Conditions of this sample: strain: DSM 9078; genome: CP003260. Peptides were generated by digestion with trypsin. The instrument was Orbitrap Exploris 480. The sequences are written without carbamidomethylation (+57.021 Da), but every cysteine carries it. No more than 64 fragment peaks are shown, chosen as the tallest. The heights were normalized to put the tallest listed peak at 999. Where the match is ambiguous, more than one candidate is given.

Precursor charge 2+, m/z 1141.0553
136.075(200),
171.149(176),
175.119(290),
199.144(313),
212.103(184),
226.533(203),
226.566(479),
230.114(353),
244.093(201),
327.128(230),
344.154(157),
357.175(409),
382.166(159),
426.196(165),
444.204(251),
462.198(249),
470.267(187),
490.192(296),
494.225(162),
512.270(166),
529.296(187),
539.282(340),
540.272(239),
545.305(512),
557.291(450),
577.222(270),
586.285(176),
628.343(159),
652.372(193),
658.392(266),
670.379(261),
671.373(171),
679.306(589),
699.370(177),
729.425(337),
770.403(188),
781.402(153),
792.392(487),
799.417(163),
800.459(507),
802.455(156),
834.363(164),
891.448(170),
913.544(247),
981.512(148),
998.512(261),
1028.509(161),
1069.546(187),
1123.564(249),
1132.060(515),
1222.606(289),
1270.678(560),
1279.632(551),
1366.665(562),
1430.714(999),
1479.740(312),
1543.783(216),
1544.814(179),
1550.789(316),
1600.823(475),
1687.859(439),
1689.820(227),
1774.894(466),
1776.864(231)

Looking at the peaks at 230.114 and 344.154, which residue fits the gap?
For a gap of 114.040, the match is asparagine (N), with residue mass 114.043.

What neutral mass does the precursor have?
Multiplying (m/z − 1.00728) by 2 gives a neutral mass of 2280.096 Da.

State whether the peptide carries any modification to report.
None.

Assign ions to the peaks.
{"175.12": "y1 +R", "545.31": "y5", "658.39": "y6 +L", "729.43": "y7 +A", "800.46": "y8 +A", "913.54": "y9 +I", "1270.68": "y12 +MPE", "1430.71": "y13 +C", "1543.78": "y14 +L", "1600.82": "y15 +G", "1687.86": "y16 +S", "1774.89": "y17 +S", "230.11": "b2 +QT", "344.15": "b3 +N", "470.27": "y4-H2O", "792.39": "y15-NH3 2+", "212.10": "b2-H2O", "327.13": "b3-NH3", "490.19": "b4-NH3", "577.22": "b5-NH3", "834.36": "b8-NH3", "1132.06": "precursor-H2O 2+", "136.08": "imm. Y"}

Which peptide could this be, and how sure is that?
QTNYSSGLCMPEIAALGALER, secure
Likely also present: VVVGTFQALSGPYAVIGQEMSK [z=2] - b2 199.14, y4 494.23, y6 679.31, y11 1222.61, y12 1279.63, y13 1366.67, y15 1550.79